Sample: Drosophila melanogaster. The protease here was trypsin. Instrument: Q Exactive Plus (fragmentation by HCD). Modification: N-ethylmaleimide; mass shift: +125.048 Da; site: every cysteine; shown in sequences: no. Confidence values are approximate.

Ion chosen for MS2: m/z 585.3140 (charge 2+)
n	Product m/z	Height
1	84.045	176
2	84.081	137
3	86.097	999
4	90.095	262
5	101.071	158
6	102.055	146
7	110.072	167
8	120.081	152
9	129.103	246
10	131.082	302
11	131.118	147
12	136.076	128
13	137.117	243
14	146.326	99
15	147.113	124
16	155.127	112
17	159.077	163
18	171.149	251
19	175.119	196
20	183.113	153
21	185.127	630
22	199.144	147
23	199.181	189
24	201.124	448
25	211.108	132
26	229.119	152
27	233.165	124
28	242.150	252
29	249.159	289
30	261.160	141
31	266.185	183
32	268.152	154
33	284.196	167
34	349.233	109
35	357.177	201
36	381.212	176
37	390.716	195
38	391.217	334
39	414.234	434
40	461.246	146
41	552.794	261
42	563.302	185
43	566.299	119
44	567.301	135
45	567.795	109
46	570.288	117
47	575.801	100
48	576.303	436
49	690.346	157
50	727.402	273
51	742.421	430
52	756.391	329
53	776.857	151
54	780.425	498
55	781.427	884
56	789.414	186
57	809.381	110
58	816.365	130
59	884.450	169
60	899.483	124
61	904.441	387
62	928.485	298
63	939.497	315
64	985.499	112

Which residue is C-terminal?
Arginine, i.e. R.

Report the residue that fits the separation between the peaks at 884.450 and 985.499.
The gap equals 101.049 and corresponds to threonine (T), which has a residue mass of 101.048.

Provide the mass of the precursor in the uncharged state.
It is 1168.613 Da, since (m/z − 1.00728) × 2 gives that value.

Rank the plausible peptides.
VR[Label:13C(6)15N(4)]DVFEGATR[Label:13C(6)15N(4)]
How sure: 0.99

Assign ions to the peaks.
y1 185.127
precursor-H2O++ 576.303
y4 414.234
y8 904.441
b6 756.391
b2-NH3 249.159
y7 789.414
b2 266.185
b3 381.212
immonium E-H2O 84.045
b8 884.450
y6 690.346
immonium F 120.081
immonium E 102.055
b9 985.499